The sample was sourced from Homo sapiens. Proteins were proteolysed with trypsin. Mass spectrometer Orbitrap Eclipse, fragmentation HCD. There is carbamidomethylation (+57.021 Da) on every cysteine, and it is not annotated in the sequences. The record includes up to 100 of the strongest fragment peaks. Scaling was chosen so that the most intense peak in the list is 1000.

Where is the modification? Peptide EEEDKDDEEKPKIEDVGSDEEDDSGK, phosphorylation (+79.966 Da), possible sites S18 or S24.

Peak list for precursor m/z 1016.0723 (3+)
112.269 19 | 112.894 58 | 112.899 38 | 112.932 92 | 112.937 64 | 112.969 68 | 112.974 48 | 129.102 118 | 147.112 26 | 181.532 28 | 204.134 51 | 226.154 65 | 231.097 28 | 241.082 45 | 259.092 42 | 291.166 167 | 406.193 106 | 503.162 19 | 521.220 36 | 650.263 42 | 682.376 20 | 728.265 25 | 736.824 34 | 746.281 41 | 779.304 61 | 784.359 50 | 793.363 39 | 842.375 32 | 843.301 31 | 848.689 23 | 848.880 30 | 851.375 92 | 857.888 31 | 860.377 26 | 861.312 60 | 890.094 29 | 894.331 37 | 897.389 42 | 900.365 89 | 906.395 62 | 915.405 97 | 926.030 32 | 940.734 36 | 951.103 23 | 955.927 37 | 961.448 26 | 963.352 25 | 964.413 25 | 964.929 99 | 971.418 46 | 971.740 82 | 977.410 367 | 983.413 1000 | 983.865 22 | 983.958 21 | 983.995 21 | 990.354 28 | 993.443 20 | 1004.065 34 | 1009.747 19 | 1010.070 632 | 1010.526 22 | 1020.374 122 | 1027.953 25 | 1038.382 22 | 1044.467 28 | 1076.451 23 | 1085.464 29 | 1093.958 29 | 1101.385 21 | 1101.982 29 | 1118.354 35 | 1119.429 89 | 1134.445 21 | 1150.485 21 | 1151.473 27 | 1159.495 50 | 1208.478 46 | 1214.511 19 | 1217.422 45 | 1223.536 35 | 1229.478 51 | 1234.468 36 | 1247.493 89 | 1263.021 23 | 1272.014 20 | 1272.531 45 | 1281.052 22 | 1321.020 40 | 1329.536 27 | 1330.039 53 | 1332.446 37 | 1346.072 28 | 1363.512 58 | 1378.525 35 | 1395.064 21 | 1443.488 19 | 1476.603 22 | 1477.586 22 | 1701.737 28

For y_3 at 291.166, y_4 at 406.193 and y_7 at 779.304, S18 gives a match and placement on S24 gives none. The modification is assigned to S18: EEEDKDDEEKPKIEDVGS[Phospho]DEEDDSGK.

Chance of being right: 99%
Annotated peaks:
y_1 +K	147.112
y_2 +G	204.134
y_3 +S	291.166
y_4 +D	406.193
y_5 +D	521.220
y_6 +E	650.263
y_7 +E	779.304
y_8 +D	894.331
y_10 +GS[Phospho]	1118.354
y_11 +V	1217.422
y_12 +D	1332.446
y_16(2+)	900.365
y_17(2+) +K	964.413
y_21(2+)	1208.478
y_22(2+) +K	1272.531
y_23(2+) +D	1330.039
b_2 +EE	259.092
b_4 +ED	503.162
b_6 +KD	746.281
b_7 +D	861.312
b_8 +E	990.354
b_10 +EK	1247.493
b_12(2+) +PK	736.824
b_13(2+) +I	793.363
b_14(2+) +E	857.888
b_15(2+) +D	915.405
b_16(2+) +V	964.929
b_17(2+) +G	993.443
b_19(2+) +S[Phospho]D	1134.445
b_22(2+) +EED	1321.020
b_23(2+) +D	1378.525
y_1-18	129.102
y_9-98	963.352
y_10-98	1020.374
y_12-98	1234.468
y_13-98	1363.512
y_13-18	1443.488
y_14-98	1476.603
y_16-98	1701.737
y_16-98(2+)	851.375
y_19-98(2+)	1044.467
y_20-98(2+)	1101.982
y_21-98(2+)	1159.495
y_22-98(2+)	1223.536
y_23-98(2+)	1281.052
b_2-18	241.082
b_6-18	728.265
b_7-18	843.301
b_9-18	1101.385
b_10-18	1229.478
b_13-18(2+)	784.359
b_14-18(2+)	848.880
b_15-18(2+)	906.395
b_16-18(2+)	955.927
b_18-98(2+)	1027.953
b_19-98(2+)	1085.464
b_21-98(2+)	1214.511
b_22-98(2+)	1272.014
b_23-98(2+)	1329.536
a_2	231.097
precursor-98(3+)	983.413
precursor-18(3+)	1010.070
KP internal	226.154
PKIEDV internal	682.376